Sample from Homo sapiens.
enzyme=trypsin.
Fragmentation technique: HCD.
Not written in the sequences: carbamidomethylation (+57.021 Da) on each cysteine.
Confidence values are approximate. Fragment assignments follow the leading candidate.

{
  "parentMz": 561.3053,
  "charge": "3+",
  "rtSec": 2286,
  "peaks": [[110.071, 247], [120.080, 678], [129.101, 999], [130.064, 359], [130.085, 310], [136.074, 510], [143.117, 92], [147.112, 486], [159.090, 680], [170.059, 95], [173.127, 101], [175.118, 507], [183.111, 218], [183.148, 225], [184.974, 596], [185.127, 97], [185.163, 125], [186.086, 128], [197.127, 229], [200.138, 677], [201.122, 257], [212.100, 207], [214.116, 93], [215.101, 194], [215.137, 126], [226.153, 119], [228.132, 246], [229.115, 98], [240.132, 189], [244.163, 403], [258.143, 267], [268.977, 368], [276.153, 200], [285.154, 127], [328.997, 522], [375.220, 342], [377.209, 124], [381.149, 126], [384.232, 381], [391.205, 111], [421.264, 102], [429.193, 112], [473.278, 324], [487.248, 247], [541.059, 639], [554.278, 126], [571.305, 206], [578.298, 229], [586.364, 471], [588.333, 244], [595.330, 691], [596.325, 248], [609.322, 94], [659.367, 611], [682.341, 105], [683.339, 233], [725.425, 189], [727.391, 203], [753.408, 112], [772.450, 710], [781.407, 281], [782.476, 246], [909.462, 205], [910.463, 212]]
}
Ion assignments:
y1	147.112
y2	276.153
y3	375.220
y5	588.333
y6	659.367
y7	772.450
y12++	727.391
b2	228.132
b3	384.232
b5	595.330
b6	781.407
b6++	391.205
b7	909.462
y1-H2O	129.101
y1-NH3	130.085
y2-H2O	258.143
y5-NH3	571.305
b5-NH3	578.298
a2	200.138
a6	753.408
internal ANV	285.154
internal RPNW	554.278
immonium W	159.090
b7 isotope	910.463
Sequence: NLRPNWQLANVVEK via the M+1 peak
Match probability: 90%
Matched intensity: 46% | Bond coverage: 10 of 13 | Neutral mass: 1680.894 Da (M+1 peak)